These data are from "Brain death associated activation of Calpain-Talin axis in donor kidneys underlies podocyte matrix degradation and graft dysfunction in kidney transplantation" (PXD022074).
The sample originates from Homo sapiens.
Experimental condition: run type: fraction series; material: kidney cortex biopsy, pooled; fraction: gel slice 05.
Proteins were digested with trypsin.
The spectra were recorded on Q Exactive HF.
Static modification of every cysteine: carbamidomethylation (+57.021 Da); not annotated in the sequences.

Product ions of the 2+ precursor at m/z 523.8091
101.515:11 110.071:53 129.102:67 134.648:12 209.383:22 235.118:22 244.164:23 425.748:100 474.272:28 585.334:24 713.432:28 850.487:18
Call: VPHKLNNPK (confidence 0.99)
Molecular formula: C47H79N15O12
Theoretical neutral mass: 1045.6033 Da
Explained intensity: 89%
Bond coverage: 5 of 8
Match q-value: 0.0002
Measured neutral mass: 1045.604 Da
Order not shown by the fragments: L5-N7, P8-K9
Ion assignments:
110.071: imm(H)
129.102: y1-H2O
235.118: int(PH)
244.164: y2
425.748: y7^2+
474.272: y8^2+
585.334: y5
713.432: y6
850.487: y7